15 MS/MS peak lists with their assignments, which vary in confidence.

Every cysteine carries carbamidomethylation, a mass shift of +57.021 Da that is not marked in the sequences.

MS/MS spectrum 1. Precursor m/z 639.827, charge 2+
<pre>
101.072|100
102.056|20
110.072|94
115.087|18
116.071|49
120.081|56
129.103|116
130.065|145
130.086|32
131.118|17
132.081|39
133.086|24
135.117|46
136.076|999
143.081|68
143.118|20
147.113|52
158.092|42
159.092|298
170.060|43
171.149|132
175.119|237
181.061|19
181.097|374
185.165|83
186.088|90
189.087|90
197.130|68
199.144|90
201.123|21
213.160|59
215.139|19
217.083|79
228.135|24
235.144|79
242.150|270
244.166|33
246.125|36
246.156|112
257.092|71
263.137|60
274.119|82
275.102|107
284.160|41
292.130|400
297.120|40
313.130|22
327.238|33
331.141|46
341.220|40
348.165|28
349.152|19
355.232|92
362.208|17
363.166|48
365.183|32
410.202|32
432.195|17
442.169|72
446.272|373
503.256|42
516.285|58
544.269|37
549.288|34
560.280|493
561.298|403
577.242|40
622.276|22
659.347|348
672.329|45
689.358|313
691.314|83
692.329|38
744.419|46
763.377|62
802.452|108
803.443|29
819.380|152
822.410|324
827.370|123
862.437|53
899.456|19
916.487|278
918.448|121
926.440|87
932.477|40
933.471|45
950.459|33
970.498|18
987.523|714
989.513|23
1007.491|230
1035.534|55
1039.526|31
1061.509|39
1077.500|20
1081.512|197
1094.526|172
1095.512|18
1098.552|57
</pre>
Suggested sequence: YQANLQN[Deamidated]GTIR
Estimated confidence: 0.99
Other possibilities: none
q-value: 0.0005
Observed mass: 1277.639 Da
Annotation:
  175.119 y1 +R
  446.272 y4 +GTI
  561.298 y5 +N[Deamidated]
  689.358 y6 +Q
  916.487 y8 +NL
  987.523 y9 +A
  292.130 b2 +YQ
  363.166 b3 +A
  158.092 y1-17
  544.269 y5-17
  672.329 y6-17
  899.456 y8-17
  970.498 y9-17
  1098.552 y10-17
  549.288 y10-18^2+
  274.119 b2-18
  275.102 b2-17
  101.072 imm. Q
  136.076 imm. Y

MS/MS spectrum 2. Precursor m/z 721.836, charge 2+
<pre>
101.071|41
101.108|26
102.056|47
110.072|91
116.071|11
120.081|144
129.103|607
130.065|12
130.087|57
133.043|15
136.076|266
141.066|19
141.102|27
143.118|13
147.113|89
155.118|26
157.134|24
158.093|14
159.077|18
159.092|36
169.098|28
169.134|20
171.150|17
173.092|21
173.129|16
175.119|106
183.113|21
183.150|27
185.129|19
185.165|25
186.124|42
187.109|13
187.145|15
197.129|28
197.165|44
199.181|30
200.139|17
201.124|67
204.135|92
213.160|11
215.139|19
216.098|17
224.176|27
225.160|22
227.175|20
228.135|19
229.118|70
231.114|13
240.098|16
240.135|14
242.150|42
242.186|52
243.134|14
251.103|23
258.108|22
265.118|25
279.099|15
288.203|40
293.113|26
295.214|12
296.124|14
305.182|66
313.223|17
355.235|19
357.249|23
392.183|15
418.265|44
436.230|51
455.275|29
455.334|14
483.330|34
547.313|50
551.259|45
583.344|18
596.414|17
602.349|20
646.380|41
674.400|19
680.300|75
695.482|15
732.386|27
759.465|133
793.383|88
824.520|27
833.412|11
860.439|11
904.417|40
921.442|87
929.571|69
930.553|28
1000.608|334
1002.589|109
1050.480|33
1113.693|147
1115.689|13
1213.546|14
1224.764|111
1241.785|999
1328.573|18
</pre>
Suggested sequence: IDYEQLEDFNR isolated at M+1
Estimated confidence: 0.99
Other possibilities: none
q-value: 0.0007
Observed mass: 1441.657 Da (M+1 peak)
Annotation:
  175.119 y1 +R
  436.230 y3 +FN
  551.259 y4 +D
  680.300 y5 +E
  793.383 y6 +L
  921.442 y7 +Q
  1050.480 y8 +E
  1213.546 y9 +Y
  1328.573 y10 +D
  229.118 b2 +ID
  392.183 b3 +Y
  158.093 y1-17
  904.417 y7-17
  201.124 a2
  101.071 imm. Q
  102.056 imm. E
  120.081 imm. F
  136.076 imm. Y

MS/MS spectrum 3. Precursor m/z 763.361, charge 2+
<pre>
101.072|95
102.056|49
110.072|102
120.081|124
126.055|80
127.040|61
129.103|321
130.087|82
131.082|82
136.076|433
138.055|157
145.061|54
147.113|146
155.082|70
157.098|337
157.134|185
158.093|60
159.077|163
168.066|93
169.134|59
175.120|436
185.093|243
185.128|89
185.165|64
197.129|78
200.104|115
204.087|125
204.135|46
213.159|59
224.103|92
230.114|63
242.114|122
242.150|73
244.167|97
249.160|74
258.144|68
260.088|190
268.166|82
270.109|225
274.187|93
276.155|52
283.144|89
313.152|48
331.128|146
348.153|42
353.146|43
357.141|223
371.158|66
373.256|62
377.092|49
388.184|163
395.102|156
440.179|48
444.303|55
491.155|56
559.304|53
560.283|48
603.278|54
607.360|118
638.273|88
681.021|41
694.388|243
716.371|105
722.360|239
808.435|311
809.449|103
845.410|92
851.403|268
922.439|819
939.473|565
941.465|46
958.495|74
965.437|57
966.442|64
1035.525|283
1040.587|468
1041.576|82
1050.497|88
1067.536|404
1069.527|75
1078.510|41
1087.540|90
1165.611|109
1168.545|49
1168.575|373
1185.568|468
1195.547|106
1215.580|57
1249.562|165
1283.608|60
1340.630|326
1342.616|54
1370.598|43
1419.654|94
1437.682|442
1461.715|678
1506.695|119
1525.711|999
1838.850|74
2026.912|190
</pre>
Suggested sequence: SPGDTQMNSSFVVR isolated at M+1
Estimated confidence: 0.99
Other possibilities: none
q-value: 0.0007
Observed mass: 1524.707 Da (M+1 peak)
Annotation:
  175.120 y1 +R
  274.187 y2 +V
  373.256 y3 +V
  607.360 y5 +SF
  694.388 y6 +S
  808.435 y7 +N
  939.473 y8 +M
  1067.536 y9 +Q
  1168.575 y10 +T
  1283.608 y11 +D
  1340.630 y12 +G
  1437.682 y13 +P
  185.093 b2 +SP
  242.114 b3 +G
  357.141 b4 +D
  158.093 y1-17
  922.439 y8-17
  1050.497 y9-17
  224.103 b3-18
  440.179 b5-18
  157.098 a2
  270.109 int PGD
  371.158 int PGDT
  101.072 imm. Q
  120.081 imm. F

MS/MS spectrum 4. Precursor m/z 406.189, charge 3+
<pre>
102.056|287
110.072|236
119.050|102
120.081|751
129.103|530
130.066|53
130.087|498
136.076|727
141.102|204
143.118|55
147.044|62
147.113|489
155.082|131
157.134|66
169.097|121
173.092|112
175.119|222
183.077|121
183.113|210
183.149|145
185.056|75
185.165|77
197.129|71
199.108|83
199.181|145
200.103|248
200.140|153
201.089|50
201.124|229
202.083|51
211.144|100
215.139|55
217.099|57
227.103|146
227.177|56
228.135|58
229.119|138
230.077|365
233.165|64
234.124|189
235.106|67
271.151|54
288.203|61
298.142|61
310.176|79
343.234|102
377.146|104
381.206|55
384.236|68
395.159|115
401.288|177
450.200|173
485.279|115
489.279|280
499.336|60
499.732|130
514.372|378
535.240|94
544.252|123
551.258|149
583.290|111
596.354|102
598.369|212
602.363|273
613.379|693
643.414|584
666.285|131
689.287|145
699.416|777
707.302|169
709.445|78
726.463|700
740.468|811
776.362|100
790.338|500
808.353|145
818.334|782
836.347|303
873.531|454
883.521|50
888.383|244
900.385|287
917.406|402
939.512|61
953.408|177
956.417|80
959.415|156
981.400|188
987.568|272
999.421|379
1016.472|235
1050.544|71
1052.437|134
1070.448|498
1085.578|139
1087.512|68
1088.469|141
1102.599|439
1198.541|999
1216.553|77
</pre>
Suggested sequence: EAVGALQEYAK, carrying a calcium ion in place of two protons (+37.947 Da) at an undetermined site
Estimated confidence: 0.90
Other possibilities: none
Observed mass: 1215.545 Da
Annotation:
  147.113 y1 +K
  917.406 y8
  1016.472 y9 +V
  1087.512 y10 +A
  544.252 y10^2+
  201.089 b2 +EA
  836.347 b8
  999.421 b9 +Y
  1070.448 b10 +A
  129.103 y1-18
  130.087 y1-17
  200.140 y2-18
  201.124 y2-17
  900.385 y8-17
  450.200 y8-18^2+
  499.732 y9-18^2+
  183.077 b2-18
  818.334 b8-18
  981.400 b9-18
  1052.437 b10-18
  102.056 a1
  173.092 a2
  808.353 a8
  1216.553 parent
  228.135 int AVG
  136.076 imm. Y

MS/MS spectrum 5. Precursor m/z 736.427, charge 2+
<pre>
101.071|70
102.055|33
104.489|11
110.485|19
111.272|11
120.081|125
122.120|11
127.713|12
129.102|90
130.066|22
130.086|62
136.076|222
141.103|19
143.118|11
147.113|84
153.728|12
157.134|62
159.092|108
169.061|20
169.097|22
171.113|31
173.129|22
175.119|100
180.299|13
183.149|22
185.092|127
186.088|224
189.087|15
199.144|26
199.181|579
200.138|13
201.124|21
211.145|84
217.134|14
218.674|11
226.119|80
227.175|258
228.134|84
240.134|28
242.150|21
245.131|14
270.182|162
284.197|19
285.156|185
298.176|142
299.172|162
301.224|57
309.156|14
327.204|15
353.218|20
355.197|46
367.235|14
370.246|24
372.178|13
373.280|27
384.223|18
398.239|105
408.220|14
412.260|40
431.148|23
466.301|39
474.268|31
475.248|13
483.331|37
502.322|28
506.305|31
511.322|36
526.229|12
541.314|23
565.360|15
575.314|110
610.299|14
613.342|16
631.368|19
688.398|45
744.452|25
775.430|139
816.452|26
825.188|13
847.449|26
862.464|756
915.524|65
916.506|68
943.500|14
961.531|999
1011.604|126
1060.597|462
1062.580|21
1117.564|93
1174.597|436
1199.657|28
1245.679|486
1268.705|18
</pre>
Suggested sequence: LIGQVVSSLTAS[Formyl]LR
Estimated confidence: 0.80
Other possibilities: something else [0.20]
Observed mass: 1470.839 Da
Annotation:
  175.119 y1 +R
  474.268 y4 +AS[Formyl]L
  575.314 y5 +T
  688.398 y6 +L
  775.430 y7 +S
  862.464 y8 +S
  961.531 y9 +V
  1060.597 y10 +V
  1245.679 y12 +GQ
  227.175 b2 +LI
  284.197 b3 +G
  412.260 b4 +Q
  511.322 b5 +V
  199.181 a2
  483.331 a5
  143.118 int IG-28
  171.113 int IG
  173.129 int SL-28
  186.088 int GQ
  199.144 int VV
  200.138 int QV-28
  201.124 int SL
  228.134 int QV
  285.156 int GQV
  299.172 int IGQ
  327.204 int QVV
  384.223 int GQVV
  398.239 int IGQV
  101.071 imm. Q

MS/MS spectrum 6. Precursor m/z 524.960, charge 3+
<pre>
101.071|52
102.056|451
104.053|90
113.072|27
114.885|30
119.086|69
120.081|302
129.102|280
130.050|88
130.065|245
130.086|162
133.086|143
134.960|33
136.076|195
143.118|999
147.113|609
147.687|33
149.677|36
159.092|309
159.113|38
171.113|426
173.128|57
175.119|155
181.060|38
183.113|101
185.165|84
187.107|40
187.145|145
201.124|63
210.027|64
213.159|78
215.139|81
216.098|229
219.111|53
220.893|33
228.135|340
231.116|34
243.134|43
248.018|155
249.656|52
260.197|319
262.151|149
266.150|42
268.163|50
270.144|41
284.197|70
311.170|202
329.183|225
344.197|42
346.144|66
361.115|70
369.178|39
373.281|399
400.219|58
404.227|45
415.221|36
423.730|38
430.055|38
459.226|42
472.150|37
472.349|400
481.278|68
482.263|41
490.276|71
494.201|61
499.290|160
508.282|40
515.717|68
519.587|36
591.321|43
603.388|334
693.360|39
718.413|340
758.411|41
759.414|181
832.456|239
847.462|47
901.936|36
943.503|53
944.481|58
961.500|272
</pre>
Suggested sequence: AVLNTLENN[Deamidated]MVLLK
Estimated confidence: 0.95
Other possibilities: none
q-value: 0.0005
Observed mass: 1571.858 Da
Annotation:
  147.113 y1 +K
  260.197 y2 +L
  373.281 y3 +L
  187.145 y3^2+
  472.349 y4 +V
  603.388 y5 +M
  718.413 y6 +N[Deamidated]
  832.456 y7 +N
  961.500 y8 +E
  171.113 b2 +AV
  284.197 b3 +L
  499.290 b5 +NT
  129.102 y1-18
  130.086 y1-17
  943.503 y8-18
  944.481 y8-17
  481.278 b5-18
  482.263 b5-17
  143.118 a2
  185.165 int VL-28
  213.159 int VL
  215.139 int TL
  216.098 int NT
  228.135 int LN
  231.116 int MV
  243.134 int LE
  311.170 int LNT-18
  329.183 int LNT
  344.197 int MVL
  346.144 int N[Deamidated]MV
  361.115 int NN[Deamidated]M
  459.226 int N[Deamidated]MVL
  102.056 imm. E
  104.053 imm. M

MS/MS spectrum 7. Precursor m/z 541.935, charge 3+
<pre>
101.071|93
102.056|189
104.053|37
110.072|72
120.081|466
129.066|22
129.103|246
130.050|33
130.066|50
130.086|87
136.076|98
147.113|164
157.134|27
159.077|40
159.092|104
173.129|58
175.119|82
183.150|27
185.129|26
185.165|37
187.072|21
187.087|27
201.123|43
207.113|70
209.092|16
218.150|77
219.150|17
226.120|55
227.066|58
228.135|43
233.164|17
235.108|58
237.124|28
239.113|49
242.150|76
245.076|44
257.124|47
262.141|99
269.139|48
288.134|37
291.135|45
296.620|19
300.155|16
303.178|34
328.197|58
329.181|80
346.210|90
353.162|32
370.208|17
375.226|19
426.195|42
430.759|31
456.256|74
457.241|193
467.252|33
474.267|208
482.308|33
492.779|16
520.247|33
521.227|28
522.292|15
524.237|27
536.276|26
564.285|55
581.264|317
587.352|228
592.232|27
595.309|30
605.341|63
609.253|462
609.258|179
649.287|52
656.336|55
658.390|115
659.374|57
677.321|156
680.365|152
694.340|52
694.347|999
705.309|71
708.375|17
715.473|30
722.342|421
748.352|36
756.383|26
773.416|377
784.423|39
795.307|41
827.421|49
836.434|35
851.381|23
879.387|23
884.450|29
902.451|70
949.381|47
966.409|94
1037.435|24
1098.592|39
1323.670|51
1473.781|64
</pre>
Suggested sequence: NKLNDLEDALQQAK, carrying an aluminium ion in place of three protons (+23.958 Da) at an undetermined site
Estimated confidence: 0.90
Other possibilities: none
Observed mass: 1622.783 Da
Annotation:
  147.113 y1 +K
  218.150 y2 +A
  346.210 y3 +Q
  474.267 y4 +Q
  587.352 y5 +L
  658.390 y6 +A
  773.416 y7 +D
  902.451 y8 +E
  609.258 b5
  722.342 b6 +L
  851.381 b7 +E
  426.195 b7^2+
  966.409 b8 +D
  129.103 y1-18
  130.086 y1-17
  201.123 y2-17
  328.197 y3-18
  329.181 y3-17
  456.256 y4-18
  457.241 y4-17
  756.383 y7-17
  884.450 y8-18
  226.120 b2-17
  592.232 b5-17
  296.620 b5-17^2+
  705.309 b6-17
  353.162 b6-17^2+
  949.381 b8-17
  581.264 a5
  694.347 a6
  300.155 int DAL
  370.208 int LQQ
  101.071 imm. Q
  102.056 imm. E

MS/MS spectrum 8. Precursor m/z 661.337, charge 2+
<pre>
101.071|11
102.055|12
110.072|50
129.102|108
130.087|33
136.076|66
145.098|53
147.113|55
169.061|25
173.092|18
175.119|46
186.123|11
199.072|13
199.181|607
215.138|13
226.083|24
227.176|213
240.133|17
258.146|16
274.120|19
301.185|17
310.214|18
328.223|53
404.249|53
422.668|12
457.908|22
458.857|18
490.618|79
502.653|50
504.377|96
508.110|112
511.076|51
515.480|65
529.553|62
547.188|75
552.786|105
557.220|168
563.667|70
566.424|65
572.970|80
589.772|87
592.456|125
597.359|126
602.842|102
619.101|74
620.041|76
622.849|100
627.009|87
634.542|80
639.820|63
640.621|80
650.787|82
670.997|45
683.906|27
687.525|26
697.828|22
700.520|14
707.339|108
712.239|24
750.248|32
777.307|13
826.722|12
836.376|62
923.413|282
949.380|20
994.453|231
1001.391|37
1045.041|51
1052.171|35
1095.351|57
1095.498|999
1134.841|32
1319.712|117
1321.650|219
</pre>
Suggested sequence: IITASECE[Methyl]KEK
Estimated confidence: 0.85
Other possibilities: something else [0.15]
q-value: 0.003
Observed mass: 1320.659 Da
Annotation:
  147.113 y1 +K
  404.249 y3 +KE
  707.339 y5 +CE[Methyl]
  836.376 y6 +E
  923.413 y7 +S
  994.453 y8 +A
  1095.498 y9 +T
  227.176 b2 +II
  328.223 b3 +T
  129.102 y1-18
  130.087 y1-17
  258.146 y2-18
  310.214 b3-18
  199.181 a2
  145.098 int TA-28
  173.092 int TA
  215.138 int IT
  102.055 imm. E

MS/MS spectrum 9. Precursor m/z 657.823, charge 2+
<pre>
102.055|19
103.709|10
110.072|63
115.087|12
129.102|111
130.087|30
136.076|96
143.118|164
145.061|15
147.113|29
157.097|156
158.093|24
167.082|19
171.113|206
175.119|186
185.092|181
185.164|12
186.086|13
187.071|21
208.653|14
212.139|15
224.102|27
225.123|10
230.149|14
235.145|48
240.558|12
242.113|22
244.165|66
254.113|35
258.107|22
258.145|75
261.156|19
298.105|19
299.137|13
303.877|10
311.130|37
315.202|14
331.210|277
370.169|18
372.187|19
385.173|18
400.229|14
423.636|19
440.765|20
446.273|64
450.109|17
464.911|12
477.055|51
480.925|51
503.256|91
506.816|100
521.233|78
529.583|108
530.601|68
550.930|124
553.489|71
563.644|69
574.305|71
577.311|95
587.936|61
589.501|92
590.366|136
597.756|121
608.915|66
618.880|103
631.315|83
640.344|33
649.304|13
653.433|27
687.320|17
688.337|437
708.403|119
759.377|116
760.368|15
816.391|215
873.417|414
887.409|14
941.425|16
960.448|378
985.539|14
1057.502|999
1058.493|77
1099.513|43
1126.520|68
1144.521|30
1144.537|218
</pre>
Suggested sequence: GLSPSGGAGGAGN[Deamidated]GVR
Estimated confidence: 0.98
Other possibilities: none
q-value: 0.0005
Observed mass: 1313.631 Da
Annotation:
  175.119 y1 +R
  331.210 y3 +GV
  503.256 y5 +GN[Deamidated]
  631.315 y7 +GA
  688.337 y8 +G
  759.377 y9 +A
  816.391 y10 +G
  873.417 y11 +G
  960.448 y12 +S
  1057.502 y13 +P
  1144.537 y14 +S
  171.113 b2 +GL
  258.145 b3 +S
  158.093 y1-17
  1126.520 y14-18
  143.118 a2
  230.149 a3
  649.304 parent-17^2+
  129.102 int GV-28
  145.061 int SG
  157.097 int GV
  167.082 int SP-18
  185.092 int SP
  186.086 int GGA
  224.102 int PSG-18
  242.113 int PSG
  299.137 int PSGG
  370.169 int PSGGA

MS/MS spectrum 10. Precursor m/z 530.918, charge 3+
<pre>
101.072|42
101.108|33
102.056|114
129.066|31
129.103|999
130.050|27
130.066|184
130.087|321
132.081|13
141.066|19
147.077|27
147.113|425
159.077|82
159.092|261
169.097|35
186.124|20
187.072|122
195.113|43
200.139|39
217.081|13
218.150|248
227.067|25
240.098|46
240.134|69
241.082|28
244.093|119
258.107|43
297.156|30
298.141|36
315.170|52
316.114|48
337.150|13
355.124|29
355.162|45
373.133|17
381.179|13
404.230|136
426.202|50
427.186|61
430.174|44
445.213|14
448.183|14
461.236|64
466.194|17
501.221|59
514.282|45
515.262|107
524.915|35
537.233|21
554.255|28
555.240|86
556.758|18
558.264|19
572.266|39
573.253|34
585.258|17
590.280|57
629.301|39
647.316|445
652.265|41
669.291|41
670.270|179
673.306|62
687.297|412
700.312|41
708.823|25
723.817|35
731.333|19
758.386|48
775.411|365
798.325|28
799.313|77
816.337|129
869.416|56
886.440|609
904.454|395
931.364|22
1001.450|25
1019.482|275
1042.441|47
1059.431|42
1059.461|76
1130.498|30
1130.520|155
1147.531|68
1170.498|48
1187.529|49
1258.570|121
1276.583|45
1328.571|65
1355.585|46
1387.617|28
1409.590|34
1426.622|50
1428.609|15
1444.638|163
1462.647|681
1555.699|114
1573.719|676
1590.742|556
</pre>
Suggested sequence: KGEEQN[Deamidated]EKDQWAK
Estimated confidence: 0.99
Other possibilities: none
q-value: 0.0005
Observed mass: 1589.732 Da
Annotation:
  147.113 y1 +K
  218.150 y2 +A
  404.230 y3 +W
  647.316 y5 +DQ
  775.411 y6 +K
  904.454 y7 +E
  1019.482 y8 +N[Deamidated]
  1147.531 y9 +Q
  1276.583 y10 +E
  1462.647 y12 +GE
  186.124 b2 +KG
  315.170 b3 +E
  572.266 b5 +EQ
  687.297 b6 +N[Deamidated]
  816.337 b7 +E
  1059.461 b9 +KD
  1187.529 b10 +Q
  1444.638 b12 +WA
  129.103 y1-18
  130.087 y1-17
  200.139 y2-18
  514.282 y4-18
  515.262 y4-17
  629.301 y5-18
  758.386 y6-17
  886.440 y7-18
  1130.520 y9-17
  1258.570 y10-18
  1387.617 y11-18
  169.097 b2-17
  297.156 b3-18
  298.141 b3-17
  426.202 b4-18
  427.186 b4-17
  554.255 b5-18
  555.240 b5-17
  669.291 b6-18
  670.270 b6-17
  798.325 b7-18
  799.313 b7-17
  1042.441 b9-17
  1170.498 b10-17
  585.258 b10-18^2+
  1355.585 b11-18
  1426.622 b12-18
  101.108 a1
  524.915 parent-18^3+
  1590.742 parent
  159.077 int GE-28
  187.072 int GE
  240.098 int EQ-18
  244.093 int QN[Deamidated]
  258.107 int EQ
  316.114 int GEE
  355.124 int EQN[Deamidated]-18
  373.133 int EQN[Deamidated]
  430.174 int DQW
  558.264 int KDQW
  101.072 imm. Q
  102.056 imm. E
  159.092 imm. W

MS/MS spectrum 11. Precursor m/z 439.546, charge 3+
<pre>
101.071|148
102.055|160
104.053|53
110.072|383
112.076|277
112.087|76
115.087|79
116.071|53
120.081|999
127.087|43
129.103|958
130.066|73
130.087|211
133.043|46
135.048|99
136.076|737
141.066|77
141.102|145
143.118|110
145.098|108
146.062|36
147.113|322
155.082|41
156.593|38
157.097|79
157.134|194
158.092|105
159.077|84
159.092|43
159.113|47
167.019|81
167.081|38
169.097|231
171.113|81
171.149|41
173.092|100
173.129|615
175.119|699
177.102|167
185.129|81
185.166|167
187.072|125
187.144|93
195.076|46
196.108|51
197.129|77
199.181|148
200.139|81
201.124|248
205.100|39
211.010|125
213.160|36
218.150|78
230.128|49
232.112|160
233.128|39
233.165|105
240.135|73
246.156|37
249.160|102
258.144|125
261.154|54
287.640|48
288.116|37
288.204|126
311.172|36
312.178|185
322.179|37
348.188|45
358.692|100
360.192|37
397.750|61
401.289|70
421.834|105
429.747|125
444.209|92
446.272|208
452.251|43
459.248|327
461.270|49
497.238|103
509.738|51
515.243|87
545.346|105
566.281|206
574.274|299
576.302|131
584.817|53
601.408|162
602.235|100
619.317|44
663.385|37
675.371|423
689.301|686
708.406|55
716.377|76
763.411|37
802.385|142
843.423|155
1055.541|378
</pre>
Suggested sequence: KT[Formyl]ADALDDFHR
Estimated confidence: 0.65
Other possibilities: K[Formyl]TADALDDFHR [0.20]; [Formyl]-KTADALDDFHR [0.05]
Too few site-determining ions to place the modification firmly.
Observed mass: 1315.616 Da
Annotation (first sequence):
  175.119 y1 +R
  312.178 y2 +H
  156.593 y2^2+
  459.248 y3 +F
  230.128 y3^2+
  574.274 y4 +D
  287.640 y4^2+
  689.301 y5 +D
  802.385 y6 +L
  258.144 b2 +KT[Formyl]
  444.209 b4 +AD
  515.243 b5 +A
  158.092 y1-17
  240.135 b2-18
  311.172 b3-18
  497.238 b5-18
  110.072 imm. H
  112.087 imm. R-17
  120.081 imm. F

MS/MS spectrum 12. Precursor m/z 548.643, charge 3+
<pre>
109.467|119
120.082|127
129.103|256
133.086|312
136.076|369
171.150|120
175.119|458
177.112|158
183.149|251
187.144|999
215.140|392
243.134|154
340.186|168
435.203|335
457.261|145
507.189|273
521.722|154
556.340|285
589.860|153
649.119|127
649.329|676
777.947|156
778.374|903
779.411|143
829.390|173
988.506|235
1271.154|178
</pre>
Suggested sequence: TLLEVVPLETLMER isolated at M+1
Estimated confidence: 0.99
Other possibilities: none
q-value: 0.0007
Observed mass: 1642.907 Da (M+1 peak)
Annotation:
  175.119 y1 +R
  435.203 y3 +ME
  649.329 y5 +TL
  778.374 y6 +E
  988.506 y8 +PL
  215.140 b2 +TL
  457.261 b4 +LE
  556.340 b5 +V
  187.144 a2
  243.134 int LE
  340.186 int PLE

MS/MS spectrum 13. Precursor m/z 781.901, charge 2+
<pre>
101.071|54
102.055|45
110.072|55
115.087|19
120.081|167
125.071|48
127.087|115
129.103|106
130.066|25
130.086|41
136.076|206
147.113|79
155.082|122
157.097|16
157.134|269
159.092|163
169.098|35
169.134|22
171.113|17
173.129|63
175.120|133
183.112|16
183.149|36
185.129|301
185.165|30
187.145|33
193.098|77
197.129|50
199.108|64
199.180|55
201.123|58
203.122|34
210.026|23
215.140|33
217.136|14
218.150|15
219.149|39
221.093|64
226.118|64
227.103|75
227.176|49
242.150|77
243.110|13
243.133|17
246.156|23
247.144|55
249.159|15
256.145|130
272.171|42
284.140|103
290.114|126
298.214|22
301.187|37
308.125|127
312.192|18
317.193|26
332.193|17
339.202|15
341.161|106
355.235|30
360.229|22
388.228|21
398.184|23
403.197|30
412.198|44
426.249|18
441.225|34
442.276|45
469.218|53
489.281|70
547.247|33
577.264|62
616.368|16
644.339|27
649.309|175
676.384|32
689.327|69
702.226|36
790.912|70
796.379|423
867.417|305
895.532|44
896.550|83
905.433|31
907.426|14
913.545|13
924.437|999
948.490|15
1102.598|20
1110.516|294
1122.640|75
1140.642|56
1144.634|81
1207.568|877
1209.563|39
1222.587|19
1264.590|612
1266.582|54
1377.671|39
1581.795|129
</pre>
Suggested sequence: ALLGPWGAFCTAAAR isolated at M+1
Estimated confidence: 0.99
Other possibilities: none
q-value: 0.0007
Observed mass: 1561.787 Da (M+1 peak)
Annotation:
  175.120 y1 +R
  246.156 y2 +A
  317.193 y3 +A
  388.228 y4 +A
  489.281 y5 +T
  649.309 y6 +C
  796.379 y7 +F
  867.417 y8 +A
  924.437 y9 +G
  1110.516 y10 +W
  1207.568 y11 +P
  1264.590 y12 +G
  1377.671 y13 +L
  185.129 b2 +AL
  298.214 b3 +L
  355.235 b4 +G
  547.247 y10-17^2+
  157.134 a2
  127.087 int GP-28
  155.082 int GP
  171.113 int LG
  199.180 int LL-28
  227.176 int LL
  256.145 int PW-28
  284.140 int PW
  341.161 int GPW
  398.184 int GPWG
  412.198 int PWGA
  120.081 imm. F
  159.092 imm. W

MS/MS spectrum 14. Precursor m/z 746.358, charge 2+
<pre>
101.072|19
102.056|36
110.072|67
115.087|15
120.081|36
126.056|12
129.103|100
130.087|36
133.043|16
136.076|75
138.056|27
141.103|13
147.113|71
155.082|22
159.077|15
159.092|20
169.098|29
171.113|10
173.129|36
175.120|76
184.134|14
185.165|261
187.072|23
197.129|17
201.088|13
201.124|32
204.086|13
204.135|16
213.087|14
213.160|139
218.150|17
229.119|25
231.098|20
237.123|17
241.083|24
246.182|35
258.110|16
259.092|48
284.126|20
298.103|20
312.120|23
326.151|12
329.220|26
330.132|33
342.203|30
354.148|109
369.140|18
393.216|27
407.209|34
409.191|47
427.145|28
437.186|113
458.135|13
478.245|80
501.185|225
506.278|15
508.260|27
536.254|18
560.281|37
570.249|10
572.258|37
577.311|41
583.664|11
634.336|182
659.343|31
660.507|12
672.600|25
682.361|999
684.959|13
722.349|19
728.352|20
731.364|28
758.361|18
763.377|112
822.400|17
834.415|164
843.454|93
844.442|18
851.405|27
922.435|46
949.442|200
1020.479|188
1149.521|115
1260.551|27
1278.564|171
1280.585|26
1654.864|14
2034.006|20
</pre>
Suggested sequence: LVEEADAEGVATMR isolated at M+1
Estimated confidence: 0.90
Other possibilities: none
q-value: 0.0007
Observed mass: 1490.701 Da (M+1 peak)
Annotation:
  175.120 y1 +R
  407.209 y3 +TM
  478.245 y4 +A
  577.311 y5 +V
  634.336 y6 +G
  763.377 y7 +E
  834.415 y8 +A
  949.442 y9 +D
  1020.479 y10 +A
  1149.521 y11 +E
  1278.564 y12 +E
  213.160 b2 +LV
  342.203 b3 +E
  728.352 b7
  1260.551 y12-18
  185.165 a2
  258.110 int ADA
  312.120 int EEA-18
  330.132 int EEA
  102.056 imm. E

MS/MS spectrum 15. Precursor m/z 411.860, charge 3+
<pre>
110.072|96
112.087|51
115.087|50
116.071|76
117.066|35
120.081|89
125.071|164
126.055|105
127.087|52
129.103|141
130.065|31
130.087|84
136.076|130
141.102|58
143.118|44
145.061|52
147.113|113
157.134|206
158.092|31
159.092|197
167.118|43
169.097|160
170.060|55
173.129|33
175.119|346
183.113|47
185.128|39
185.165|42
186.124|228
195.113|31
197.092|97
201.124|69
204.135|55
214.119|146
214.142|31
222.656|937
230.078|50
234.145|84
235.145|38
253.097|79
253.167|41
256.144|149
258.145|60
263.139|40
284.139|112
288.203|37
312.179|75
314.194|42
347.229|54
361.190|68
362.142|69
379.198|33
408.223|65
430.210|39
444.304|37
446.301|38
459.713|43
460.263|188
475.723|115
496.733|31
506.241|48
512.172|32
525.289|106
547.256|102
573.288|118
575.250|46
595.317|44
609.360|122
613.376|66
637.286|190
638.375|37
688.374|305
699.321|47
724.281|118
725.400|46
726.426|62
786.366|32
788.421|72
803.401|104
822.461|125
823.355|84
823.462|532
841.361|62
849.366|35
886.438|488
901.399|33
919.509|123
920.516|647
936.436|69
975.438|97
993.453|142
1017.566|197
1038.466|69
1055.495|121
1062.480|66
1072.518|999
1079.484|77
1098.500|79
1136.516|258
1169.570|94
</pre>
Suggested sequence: PWM[Oxidation]DEDIRR
Estimated confidence: 0.99
Other possibilities: none
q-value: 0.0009
Observed mass: 1232.558 Da
Annotation:
  175.119 y1 +R
  444.304 y3 +IR
  222.656 y3^2+
  688.374 y5 +ED
  803.401 y6 +D
  475.723 y7^2+ +M[Oxidation]
  1136.516 y8 +W
  284.139 b2 +PW
  158.092 y1-17
  314.194 y2-17
  214.142 y3-17^2+
  886.438 y7-64
  1072.518 y8-64
  256.144 a2
  112.087 imm. R-17
  159.092 imm. W

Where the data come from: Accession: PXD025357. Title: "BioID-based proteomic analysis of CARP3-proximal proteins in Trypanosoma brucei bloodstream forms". The sample was taken from Trypanosoma brucei. For digestion, trypsin was used. The mass spectrometer was Q Exactive. Fragments with a clear isotope pattern were recalculated as singly charged ions.